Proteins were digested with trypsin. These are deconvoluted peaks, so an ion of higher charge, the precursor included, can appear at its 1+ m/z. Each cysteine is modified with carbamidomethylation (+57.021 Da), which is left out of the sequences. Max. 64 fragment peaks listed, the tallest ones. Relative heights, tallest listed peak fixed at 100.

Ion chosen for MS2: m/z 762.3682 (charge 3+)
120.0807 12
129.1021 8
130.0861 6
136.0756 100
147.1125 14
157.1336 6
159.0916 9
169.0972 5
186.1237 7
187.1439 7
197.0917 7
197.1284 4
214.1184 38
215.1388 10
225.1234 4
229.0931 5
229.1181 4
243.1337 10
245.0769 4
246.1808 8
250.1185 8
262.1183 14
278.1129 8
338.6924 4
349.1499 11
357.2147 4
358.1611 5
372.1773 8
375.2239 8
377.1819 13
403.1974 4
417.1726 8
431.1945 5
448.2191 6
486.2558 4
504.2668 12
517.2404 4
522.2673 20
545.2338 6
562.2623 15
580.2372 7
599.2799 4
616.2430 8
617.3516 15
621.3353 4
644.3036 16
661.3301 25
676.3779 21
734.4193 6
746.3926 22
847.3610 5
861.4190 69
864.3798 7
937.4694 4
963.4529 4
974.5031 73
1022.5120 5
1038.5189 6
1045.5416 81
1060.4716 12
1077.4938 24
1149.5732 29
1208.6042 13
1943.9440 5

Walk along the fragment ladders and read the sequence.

The precursor ion at m/z 762.3682 carries charge 3+, so its neutral mass is 2284.083 Da.

Take water plus a proton (19.018) as the start and read the y series from the C-terminus:
y1 147.1125: +128.0947 = K
y2 246.1808: +99.0683 = V
y3 375.2239: +129.0431 = E
y4 504.2668: +129.0429 = E
y5 617.3516: +113.0848 = L/I
y6 746.3926: +129.0410 = E
y7 861.4190: +115.0264 = D
y8 974.5031: +113.0841 = L/I
y9 1045.5416: +71.0385 = A
y10 1208.6042: +163.0626 = Y
From the end of the y ladder to the whole peptide (MH+): 1076.49 = an unassigned stretch

b ladder as read from the N-terminus, with a proton (1.007) as the base:
b2 214.1184: +213.1111 = a gap consistent with G + R, or N + V
b3 377.1819: +163.0635 = Y
b4 448.2191: +71.0372 = A
b5 562.2623: +114.0432 = N
b6 661.3301: +99.0678 = V
b ion 963.4529: +302.1228 = an unassigned stretch
b ion 1077.4938: +114.0409 = N

So far the sequence reads (213.1111 Da)YANV(302.1228 Da)NYALDELEEVK, with masses in place of the unread parts. L = Leu or Ile.

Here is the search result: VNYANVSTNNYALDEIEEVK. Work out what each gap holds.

- VN: calculated 213.111, observed 213.1111
- STN: calculated 302.123, observed 302.1228
The peptide's calculated mass is 2284.086 Da.

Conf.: 0.99
Peak assignments:
136.08: Imm-Y
1045.54: y9
974.50: y8
861.42: y7
214.12: b2
661.33: b6
1077.49: b10
746.39: y6
644.30: b6-NH3
562.26: b5
617.35: y5
147.11: y1
1208.60: y10
377.18: b3
504.27: y4
1060.47: b10-NH3
349.15: NYA internal
215.14: EI-CO internal
243.13: EI internal
417.17: STNN internal
129.10: y1-H2O
246.18: y2
250.12: NY-CO internal
375.22: y3
372.18: EIE internal
278.11: NY internal
186.12: a2
197.09: b2-NH3
448.22: b4
130.09: y1-NH3
545.23: b5-NH3
431.19: b4-NH3
358.16: LDE internal
229.09: NN internal
229.12: LD internal
963.45: b9
486.26: y4-H2O
225.12: EI-H2O internal
245.08: DE internal
357.21: y3-H2O